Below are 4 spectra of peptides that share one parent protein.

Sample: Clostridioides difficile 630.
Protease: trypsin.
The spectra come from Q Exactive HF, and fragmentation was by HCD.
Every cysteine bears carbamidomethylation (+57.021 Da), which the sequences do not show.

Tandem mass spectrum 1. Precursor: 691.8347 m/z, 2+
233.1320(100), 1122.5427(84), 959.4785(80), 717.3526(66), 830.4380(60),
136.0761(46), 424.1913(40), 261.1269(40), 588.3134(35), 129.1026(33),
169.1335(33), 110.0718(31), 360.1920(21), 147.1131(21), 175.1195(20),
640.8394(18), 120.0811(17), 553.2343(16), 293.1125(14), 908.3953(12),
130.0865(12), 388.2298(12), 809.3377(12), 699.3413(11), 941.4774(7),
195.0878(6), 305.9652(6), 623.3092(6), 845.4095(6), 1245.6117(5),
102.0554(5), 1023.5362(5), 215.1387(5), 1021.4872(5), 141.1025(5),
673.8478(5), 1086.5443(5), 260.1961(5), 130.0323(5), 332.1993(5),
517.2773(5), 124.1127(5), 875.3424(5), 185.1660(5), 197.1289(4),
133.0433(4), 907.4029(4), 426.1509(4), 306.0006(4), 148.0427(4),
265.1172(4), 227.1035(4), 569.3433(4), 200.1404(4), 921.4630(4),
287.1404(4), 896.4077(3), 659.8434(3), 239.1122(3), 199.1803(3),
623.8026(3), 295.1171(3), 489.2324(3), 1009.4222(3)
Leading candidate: M[Oxidation]LYEIEAENVR (firm)
Fragment annotation: 102.0554 is immonium E | 136.0761 is immonium Y | 175.1195 is y1 | 197.1289 is b2-CH4SO | 233.1320 is a2 | 261.1269 is b2 | 265.1172 is internal YE-CO | 293.1125 is internal YE | 360.1920 is b3-CH4SO | 388.2298 is y3 | 424.1913 is b3 | 489.2324 is b4-CH4SO | 517.2773 is y4 | 553.2343 is b4 | 588.3134 is y5 | 699.3413 is y6-H2O | 717.3526 is y6 | 830.4380 is y7 | 941.4774 is y8-H2O | 959.4785 is y8 | 1122.5427 is y9

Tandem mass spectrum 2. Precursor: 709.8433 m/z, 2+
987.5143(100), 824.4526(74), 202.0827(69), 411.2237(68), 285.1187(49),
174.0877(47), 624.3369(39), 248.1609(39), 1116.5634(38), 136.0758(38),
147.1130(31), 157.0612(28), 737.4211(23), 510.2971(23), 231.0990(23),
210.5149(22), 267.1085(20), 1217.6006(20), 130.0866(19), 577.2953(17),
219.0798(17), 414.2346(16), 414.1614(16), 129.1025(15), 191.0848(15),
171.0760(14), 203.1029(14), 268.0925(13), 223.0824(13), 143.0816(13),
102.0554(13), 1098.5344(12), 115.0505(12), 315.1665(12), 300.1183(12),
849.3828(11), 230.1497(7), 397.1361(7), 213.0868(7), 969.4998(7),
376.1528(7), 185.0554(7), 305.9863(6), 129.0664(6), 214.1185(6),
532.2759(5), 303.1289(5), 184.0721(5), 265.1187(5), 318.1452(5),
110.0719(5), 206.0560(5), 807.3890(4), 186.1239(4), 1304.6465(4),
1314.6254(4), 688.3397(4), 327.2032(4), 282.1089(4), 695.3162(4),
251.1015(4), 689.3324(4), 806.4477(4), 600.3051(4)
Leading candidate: NSTEYSLNVYTK (firm)
Fragment annotation: 102.0554 is immonium E | 129.1025 is y1-H2O | 130.0866 is y1-NH3 | 136.0758 is immonium Y | 147.1130 is y1 | 174.0877 is a2 | 184.0721 is b2-H2O | 185.0554 is b2-NH3 | 186.1239 is internal NV-CO | 202.0827 is b2 | 203.1029 is internal TE-CO | 213.0868 is internal TE-H2O | 214.1185 is internal NV | 230.1497 is y2-H2O | 231.0990 is internal TE | 248.1609 is y2 | 251.1015 is internal YS | 265.1187 is internal YT | 285.1187 is b3-H2O | 303.1289 is b3 | 315.1665 is internal SLN | 327.2032 is internal LNV | 411.2237 is y3 | 414.1614 is b4-H2O | 414.2346 is internal SLNV | 510.2971 is y4 | 600.3051 is y10-H2O++ | 624.3369 is y5 | 737.4211 is y6 | 806.4477 is y7-H2O | 824.4526 is y7 | 969.4998 is y8-H2O | 987.5143 is y8 | 1098.5344 is y9-H2O | 1116.5634 is y9 | 1217.6006 is y10 | 1304.6465 is y11

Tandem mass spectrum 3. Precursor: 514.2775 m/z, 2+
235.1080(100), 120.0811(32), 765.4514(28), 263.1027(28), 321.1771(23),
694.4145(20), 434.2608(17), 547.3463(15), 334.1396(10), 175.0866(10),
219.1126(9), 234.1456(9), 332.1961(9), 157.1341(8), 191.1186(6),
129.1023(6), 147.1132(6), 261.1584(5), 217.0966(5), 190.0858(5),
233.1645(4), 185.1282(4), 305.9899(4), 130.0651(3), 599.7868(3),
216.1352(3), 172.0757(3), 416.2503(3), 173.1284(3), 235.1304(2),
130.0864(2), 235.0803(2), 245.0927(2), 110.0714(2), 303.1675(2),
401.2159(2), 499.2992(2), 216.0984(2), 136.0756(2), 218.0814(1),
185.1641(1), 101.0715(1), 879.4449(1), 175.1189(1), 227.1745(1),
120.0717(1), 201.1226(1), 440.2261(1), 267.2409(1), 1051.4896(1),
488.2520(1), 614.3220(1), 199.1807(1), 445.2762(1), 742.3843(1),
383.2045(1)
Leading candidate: DFAFILSSK (firm)
Fragment annotation: 120.0811 is immonium F | 129.1023 is y1-H2O | 130.0864 is y1-NH3 | 147.1132 is y1 | 173.1284 is internal LS-CO | 191.1186 is internal FA-CO | 199.1807 is internal IL-CO | 201.1226 is internal LS | 216.1352 is y2-H2O | 219.1126 is internal FA | 227.1745 is internal IL | 233.1645 is internal FI-CO | 234.1456 is y2 | 235.1080 is a2 | 245.0927 is b2-H2O | 261.1584 is internal FI | 263.1027 is b2 | 303.1675 is y3-H2O | 321.1771 is y3 | 332.1961 is internal AFI | 334.1396 is b3 | 416.2503 is y4-H2O | 434.2608 is y4 | 547.3463 is y5 | 694.4145 is y6 | 765.4514 is y7

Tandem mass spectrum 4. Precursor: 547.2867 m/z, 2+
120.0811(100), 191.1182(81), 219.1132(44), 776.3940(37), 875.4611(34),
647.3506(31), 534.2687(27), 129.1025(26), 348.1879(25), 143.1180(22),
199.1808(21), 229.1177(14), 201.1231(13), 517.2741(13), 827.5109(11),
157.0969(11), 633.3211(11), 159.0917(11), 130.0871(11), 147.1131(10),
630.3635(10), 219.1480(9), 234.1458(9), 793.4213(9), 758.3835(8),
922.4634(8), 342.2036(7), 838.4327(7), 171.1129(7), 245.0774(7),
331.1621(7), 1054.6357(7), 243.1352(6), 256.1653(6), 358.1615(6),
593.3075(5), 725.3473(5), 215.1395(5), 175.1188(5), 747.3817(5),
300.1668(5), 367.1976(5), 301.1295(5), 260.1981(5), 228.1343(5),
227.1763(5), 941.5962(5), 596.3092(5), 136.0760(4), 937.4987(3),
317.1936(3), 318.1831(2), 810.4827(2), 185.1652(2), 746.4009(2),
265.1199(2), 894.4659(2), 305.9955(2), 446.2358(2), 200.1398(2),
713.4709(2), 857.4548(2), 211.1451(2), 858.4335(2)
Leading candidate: AFVELWNSK (firm)
Fragment annotation: 120.0811 is immonium F | 129.1025 is y1-H2O | 130.0871 is y1-NH3 | 147.1131 is y1 | 159.0917 is immonium W | 191.1182 is a2 | 201.1231 is internal VE-CO | 215.1395 is internal EL-CO | 219.1132 is b2 | 229.1177 is internal VE | 234.1458 is y2 | 243.1352 is internal EL | 300.1668 is b3-H2O | 301.1295 is internal WN | 318.1831 is b3 | 331.1621 is y3-NH3 | 342.2036 is internal VEL | 348.1879 is y3 | 534.2687 is y4 | 647.3506 is y5 | 758.3835 is y6-H2O | 776.3940 is y6 | 857.4548 is y7-H2O | 858.4335 is y7-NH3 | 875.4611 is y7

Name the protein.
Peptidase, M1 family (CD630_36520, Q181Q6).

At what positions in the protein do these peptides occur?
MLYEIEAENVR (222-232), DFAFILSSK (233-241), NSTEYSLNVYTK (400-411), AFVELWNSK (448-456).

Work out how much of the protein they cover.
41 of 468 residues (9%).